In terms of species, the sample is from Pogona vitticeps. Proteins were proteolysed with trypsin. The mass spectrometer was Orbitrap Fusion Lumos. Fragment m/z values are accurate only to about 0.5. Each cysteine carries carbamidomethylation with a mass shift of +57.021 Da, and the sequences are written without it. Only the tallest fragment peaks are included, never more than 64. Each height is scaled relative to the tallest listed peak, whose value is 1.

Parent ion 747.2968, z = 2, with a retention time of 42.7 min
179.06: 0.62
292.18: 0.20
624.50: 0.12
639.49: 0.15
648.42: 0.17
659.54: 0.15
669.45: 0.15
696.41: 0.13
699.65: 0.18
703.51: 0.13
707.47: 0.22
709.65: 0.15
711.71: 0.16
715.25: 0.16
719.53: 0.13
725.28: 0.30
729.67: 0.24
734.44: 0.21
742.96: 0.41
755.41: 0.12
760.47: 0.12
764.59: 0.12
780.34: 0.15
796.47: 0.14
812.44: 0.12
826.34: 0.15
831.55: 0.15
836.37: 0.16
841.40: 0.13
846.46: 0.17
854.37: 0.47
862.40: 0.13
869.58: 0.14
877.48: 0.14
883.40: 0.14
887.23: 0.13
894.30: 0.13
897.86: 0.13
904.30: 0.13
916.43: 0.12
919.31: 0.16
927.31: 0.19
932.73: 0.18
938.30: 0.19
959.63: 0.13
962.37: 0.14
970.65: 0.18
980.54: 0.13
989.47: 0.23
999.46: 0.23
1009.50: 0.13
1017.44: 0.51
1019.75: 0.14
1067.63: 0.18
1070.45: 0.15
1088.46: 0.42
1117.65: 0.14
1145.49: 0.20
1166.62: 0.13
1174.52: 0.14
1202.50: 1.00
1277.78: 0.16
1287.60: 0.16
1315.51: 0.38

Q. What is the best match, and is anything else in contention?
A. VHEEDDEYAGGLC
Confidence: 0.99

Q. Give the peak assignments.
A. 179.06 y1 | 292.18 y2 | 725.28 b6 | 826.34 a7 | 836.37 b7-H2O | 854.37 b7 | 989.47 a8 | 999.46 y9 | 1017.44 b8 | 1070.45 b9-H2O | 1088.46 b9 | 1145.49 b10 | 1174.52 a11 | 1202.50 b11 | 1287.60 a12 | 1315.51 b12

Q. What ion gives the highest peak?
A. The peak at m/z 1202.50 is the ion b11, which here means the first 11 residues (VHEEDDEYAGG), charge 1+.